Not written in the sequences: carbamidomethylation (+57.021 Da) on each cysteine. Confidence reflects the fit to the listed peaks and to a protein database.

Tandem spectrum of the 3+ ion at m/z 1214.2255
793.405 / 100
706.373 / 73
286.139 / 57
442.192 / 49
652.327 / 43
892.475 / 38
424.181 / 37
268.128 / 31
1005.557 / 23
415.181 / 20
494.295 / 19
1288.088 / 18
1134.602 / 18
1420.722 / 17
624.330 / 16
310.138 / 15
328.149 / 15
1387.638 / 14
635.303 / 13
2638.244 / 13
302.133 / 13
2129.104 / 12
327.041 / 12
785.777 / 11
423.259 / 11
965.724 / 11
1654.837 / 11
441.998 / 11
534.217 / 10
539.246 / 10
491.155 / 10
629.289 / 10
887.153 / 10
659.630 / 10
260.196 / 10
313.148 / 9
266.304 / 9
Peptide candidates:
1. [+42.0106]-ATAEPETNPIPSQPDEDGAEETGQEIVSPDAYIK (prob. 90%)
Elemental formula: C155H238N38O63
Theoretical neutral mass: 3639.6588 Da
Precursor mass error: -1.1 ppm
Share of listed intensity explained: 73%
Backbone bonds with an ion: 12 of 33
From protein: Eukaryotic translation initiation factor 4eb (EIF4E, A0A671WV84)
Location: 2-35
Species: Sparus aurata
Precursor neutral mass: 3639.655 Da
Order taken from the database: A1-A3, P5-I10, P11-E21, T22-Q24, P29-D30, I33-K34
Identified fragments: 260.20: y2, 423.26: y3, 494.30: y4, 706.37: y6, 793.41: y7, 892.48: y8, 1005.56: y9, 1134.60: y10, 1420.72: y13, 1288.09: y24(2+), 286.14: b3, 415.18: b4, 268.13: b3-18, 302.13: internal-TAE, 310.14: internal-PET-18, 313.15: internal-TNP, 328.15: internal-PET, 442.19: internal-PETN, 539.25: internal-PETNP, 652.33: internal-PETNPI

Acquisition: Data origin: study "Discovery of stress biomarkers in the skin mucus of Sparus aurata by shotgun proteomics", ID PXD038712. Biological source: Sparus aurata. Sample details: material: skin mucus; treatment: hypoxia. The digesting enzyme was trypsin. Instrument of acquisition: Q Exactive.